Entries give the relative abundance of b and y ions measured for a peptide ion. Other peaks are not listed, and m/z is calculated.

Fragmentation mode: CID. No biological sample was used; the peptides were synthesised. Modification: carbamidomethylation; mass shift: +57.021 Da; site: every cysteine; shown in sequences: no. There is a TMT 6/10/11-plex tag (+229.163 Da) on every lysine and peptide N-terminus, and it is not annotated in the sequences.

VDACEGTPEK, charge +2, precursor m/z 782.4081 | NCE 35
(329.239,16) b1, (376.276,39) y1, (444.266,84) b2, (445.245,15) y6(2+), (505.318,3) y2,
(515.303,17) b3, (602.371,100) y3, (675.333,23) b4, (703.419,16) y4, (760.440,85) y5,
(804.376,40) b5, (861.397,19) b6, (889.483,14) y6, (962.445,50) b7, (1049.513,17) y7,
(1059.498,1) b8, (1120.551,58) y8, (1188.540,23) b9, (1235.578,27) y9

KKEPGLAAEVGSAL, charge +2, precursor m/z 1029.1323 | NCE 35
(587.428,4) b1, (706.466,26) b7(2+), (741.984,32) b8(2+), (806.505,100) b9(2+), (856.040,58) b10(2+),
(884.550,37) b11(2+), (928.066,43) b12(2+), (944.686,6) b2, (963.585,45) b13(2+), (984.536,12) y11,
(1073.729,27) b3, (1227.803,1) b5, (1340.887,5) b6, (1411.924,4) b7, (1470.837,3) y13,
(1482.961,4) b8, (1612.004,2) b9

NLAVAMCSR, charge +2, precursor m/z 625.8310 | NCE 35
(262.151,5) y2, (344.213,61) b1, (362.167,2) y6(2+), (422.182,6) y3, (457.297,48) b2,
(528.334,100) b3, (553.222,14) y4, (627.403,9) b4, (698.440,73) b5, (723.328,42) y6,
(794.365,71) y7, (829.480,34) b6, (907.449,42) y8, (989.511,13) b7, (1076.543,10) b8

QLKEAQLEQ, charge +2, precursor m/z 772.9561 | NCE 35
(358.229,3) b1, (471.313,2) b2, (479.310,9) b4(2+), (514.829,6) b5(2+), (578.858,24) b6(2+),
(635.400,38) b7(2+), (699.922,100) b8(2+), (717.341,2) y6, (828.571,3) b3, (957.613,4) b4,
(1028.651,4) b5, (1074.599,3) y7, (1156.709,3) b6, (1187.683,6) y8, (1269.793,2) b7,
(1398.836,2) b8